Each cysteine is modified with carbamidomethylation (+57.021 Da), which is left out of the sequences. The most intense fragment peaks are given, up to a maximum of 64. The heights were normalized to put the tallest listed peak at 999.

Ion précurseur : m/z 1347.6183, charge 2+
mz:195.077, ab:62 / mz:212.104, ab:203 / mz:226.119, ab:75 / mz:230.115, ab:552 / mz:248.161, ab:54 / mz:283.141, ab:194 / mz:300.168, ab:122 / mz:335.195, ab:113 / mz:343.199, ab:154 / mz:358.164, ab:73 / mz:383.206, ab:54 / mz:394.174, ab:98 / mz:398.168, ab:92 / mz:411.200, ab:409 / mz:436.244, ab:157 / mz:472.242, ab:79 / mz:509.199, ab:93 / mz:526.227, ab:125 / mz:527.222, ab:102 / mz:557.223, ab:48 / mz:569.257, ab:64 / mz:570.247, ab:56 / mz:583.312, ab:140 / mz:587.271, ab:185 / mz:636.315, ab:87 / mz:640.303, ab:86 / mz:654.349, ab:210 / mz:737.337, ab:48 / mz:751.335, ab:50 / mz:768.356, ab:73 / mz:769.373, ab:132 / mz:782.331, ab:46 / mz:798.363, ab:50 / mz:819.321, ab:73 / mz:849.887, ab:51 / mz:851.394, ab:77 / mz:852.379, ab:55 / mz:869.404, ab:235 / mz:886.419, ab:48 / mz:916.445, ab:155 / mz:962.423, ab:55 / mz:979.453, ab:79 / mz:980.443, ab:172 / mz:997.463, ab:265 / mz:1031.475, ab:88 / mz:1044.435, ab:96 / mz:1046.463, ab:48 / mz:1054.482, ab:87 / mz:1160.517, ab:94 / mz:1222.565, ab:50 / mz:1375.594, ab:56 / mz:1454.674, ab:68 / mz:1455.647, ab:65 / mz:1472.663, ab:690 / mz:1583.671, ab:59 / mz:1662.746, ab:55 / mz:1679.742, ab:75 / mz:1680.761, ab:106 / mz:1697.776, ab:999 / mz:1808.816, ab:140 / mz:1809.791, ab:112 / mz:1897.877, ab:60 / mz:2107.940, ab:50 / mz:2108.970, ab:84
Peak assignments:
- 212.104: b2-18
- 226.119: int(QP)
- 230.115: b2
- 248.161: y2
- 283.141: int(PNA)
- 335.195: y3
- 343.199: b3
- 358.164: int(IED)
- 398.168: int(DPNA)
- 411.200: int(PNAQ)
- 436.244: y4
- 472.242: b4
- 557.223: int(PSQED)
- 569.257: b5-18
- 570.247: b5-17
- 583.312: y5
- 587.271: b5
- 636.315: int(PNAQPQ)
- 654.349: y6
- 769.373: y7
- 798.363: b7
- 851.394: b8-18
- 852.379: b8-17
- 869.404: b8
- 916.445: y8
- 979.453: b9-18
- 980.443: b9-17
- 997.463: b9
- 1031.475: y9
- 1054.482: y19^2+
- 1160.517: y10
- 1222.565: b11
- 1375.594: y12
- 1455.647: y13-17
- 1472.663: y13
- 1679.742: y15-18
- 1680.761: y15-17
- 1697.776: y15
- 1808.816: y16-17
Match: TQIEDPNAQPQPSQEDFDAFTSTK (almost certain, 99%)
PTMs: none; Formula: C115H172N30O45; Theoretical neutral mass: 2693.2093 Da; Error: +4.7 ppm; Intensity explained: 78%; Bonds covered: 18 of 23; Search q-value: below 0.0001; Precursor neutral mass: 2693.222 Da; Order not shown by the fragments: T1-Q2, P6-N7, P10-Q11, S13-Q14, T23-K24

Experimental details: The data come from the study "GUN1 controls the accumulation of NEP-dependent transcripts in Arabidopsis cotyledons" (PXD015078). Sampled organism(s): Arabidopsis thaliana. Sample conditions: strain: Col-0; genotype: wild type; material: seedlings (cotyledons); treatment: lincomycin; time: 6 days after sowing; extract: soluble protein fraction. Protein digestion was performed with trypsin. The mass spectrometer used for acquisition was Q Exactive.